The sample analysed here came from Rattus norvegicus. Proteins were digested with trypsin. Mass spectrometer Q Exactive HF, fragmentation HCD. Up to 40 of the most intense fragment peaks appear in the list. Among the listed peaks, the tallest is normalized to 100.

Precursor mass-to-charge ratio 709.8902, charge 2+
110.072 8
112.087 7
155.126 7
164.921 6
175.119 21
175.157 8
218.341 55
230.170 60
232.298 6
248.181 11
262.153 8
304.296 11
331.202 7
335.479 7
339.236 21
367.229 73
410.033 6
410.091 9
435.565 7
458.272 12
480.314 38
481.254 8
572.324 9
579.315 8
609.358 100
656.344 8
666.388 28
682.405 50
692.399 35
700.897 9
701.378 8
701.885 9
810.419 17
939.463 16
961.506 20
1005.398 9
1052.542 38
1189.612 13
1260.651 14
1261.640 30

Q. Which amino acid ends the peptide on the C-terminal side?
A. Arginine (R)

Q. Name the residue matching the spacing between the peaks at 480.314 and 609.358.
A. Subtraction gives 129.044, which matches the residue mass of glutamate (E) (129.043).

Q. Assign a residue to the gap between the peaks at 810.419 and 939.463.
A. For a gap of 129.044, the match is glutamate (E), with residue mass 129.043.

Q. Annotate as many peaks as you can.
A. 175.119 [y1] | 262.153 [y2] | 458.272 [y4] | 572.324 [y5] | 810.419 [y7] | 939.463 [y8] | 1052.542 [y9] | 367.229 [b1] | 480.314 [b2] | 609.358 [b3] | 961.506 [b6] | 481.254 [b6++] | 579.315 [b8++] | 692.399 [b4-H2O] | 339.236 [a1] | 701.378 [prec-NH3++] | 110.072 [immonium H] | 112.087 [immonium R-NH3] | 230.170 [tag ion] | 701.885 [prec-NH3++ iso1]

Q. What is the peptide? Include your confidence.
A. (tmt)-HLETHNPVSR - almost certain

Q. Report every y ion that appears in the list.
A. y1, y2, y4, y5, y7, y8 and y9.

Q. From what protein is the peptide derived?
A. Laminin subunit alpha-5 (Lama5, F1MAN8), residues 1771 to 1780.

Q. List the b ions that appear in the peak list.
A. b1, b2, b3, b6 and b8.

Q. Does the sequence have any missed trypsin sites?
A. It has none.